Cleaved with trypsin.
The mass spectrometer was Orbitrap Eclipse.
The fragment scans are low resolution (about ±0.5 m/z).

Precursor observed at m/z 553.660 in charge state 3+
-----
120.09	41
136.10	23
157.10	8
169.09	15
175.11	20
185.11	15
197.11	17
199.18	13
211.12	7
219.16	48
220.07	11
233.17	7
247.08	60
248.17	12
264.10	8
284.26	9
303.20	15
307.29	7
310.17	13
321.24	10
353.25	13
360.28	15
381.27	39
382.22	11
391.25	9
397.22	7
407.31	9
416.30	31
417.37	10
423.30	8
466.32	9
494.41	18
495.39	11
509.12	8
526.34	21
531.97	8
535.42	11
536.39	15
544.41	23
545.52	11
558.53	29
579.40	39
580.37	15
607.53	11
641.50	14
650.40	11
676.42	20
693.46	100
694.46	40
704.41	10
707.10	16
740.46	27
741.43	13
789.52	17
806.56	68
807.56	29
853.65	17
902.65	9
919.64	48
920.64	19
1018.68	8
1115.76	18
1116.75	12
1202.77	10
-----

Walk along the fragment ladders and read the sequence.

The precursor at m/z 553.660 with charge 3+ has a neutral mass of 1657.958 Da.

y ions in order from the C-terminus, measured from water plus a proton (19.018):
y1 175.11: +156.09 = R
y2 303.20: +128.09 = K/Q
y3 416.30: +113.10 = L/I
y4 579.40: +163.10 = Y
y5 693.46: +114.06 = N
y6 806.56: +113.10 = L/I
y7 919.64: +113.08 = L/I
y8 1018.68: +99.04 = V
y9 1115.76: +97.08 = P
y10 1202.77: +87.01 = S
Gap from the last y ion to MH+: 456.20 = residues not identified by this step

b ions read from the N-terminal end; the starting point is a proton (1.007):
b2 247.08: +246.07 = a gap consistent with D + M, or F + V, or M(+15.99) + V
b3 360.28: +113.20 = L/I
b5 544.41: +184.13 = a gap consistent with A + L/I, or P + S
b6 641.50: +97.09 = P
b7 740.46: +98.96 = V
b8 853.65: +113.19 = L/I

Between the cleavages of b 360.28 and y 1202.77, by the precursor mass: 96.92 = P

Combined: [246.07 Da]LPSPVLLNYL(K/Q)R. These steps give only the mass of each gap. Leu and Ile weigh the same, so both are written L.

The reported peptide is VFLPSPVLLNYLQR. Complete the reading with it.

246.07 = VF (calculated 246.137)
Peptide mass: 1657.956 Da (calculated).

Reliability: very strong
Ions assigned:
m/z 120.09: imm. F
m/z 136.10: imm. Y
m/z 175.11: y1
m/z 219.16: a2
m/z 247.08: b2
m/z 303.20: y2
m/z 360.28: b3
m/z 416.30: y3
m/z 417.37: y3 M+1
m/z 526.34: b5-H2O
m/z 531.97: b10-H2O²⁺
m/z 544.41: b5
m/z 545.52: b5 M+1
m/z 558.53: y9²⁺
m/z 579.40: y4
m/z 580.37: y4 M+1
m/z 641.50: b6
m/z 650.40: y11²⁺
m/z 676.42: y5-NH3
m/z 693.46: y5
m/z 694.46: y5 M+1
m/z 707.10: y12²⁺
m/z 740.46: b7
m/z 741.43: b7 M+1
m/z 789.52: y6-NH3
m/z 806.56: y6
m/z 807.56: y6 M+1
m/z 853.65: b8
m/z 919.64: y7
m/z 920.64: y7 M+1
m/z 1018.68: y8
m/z 1115.76: y9
m/z 1116.75: y9 M+1
m/z 1202.77: y10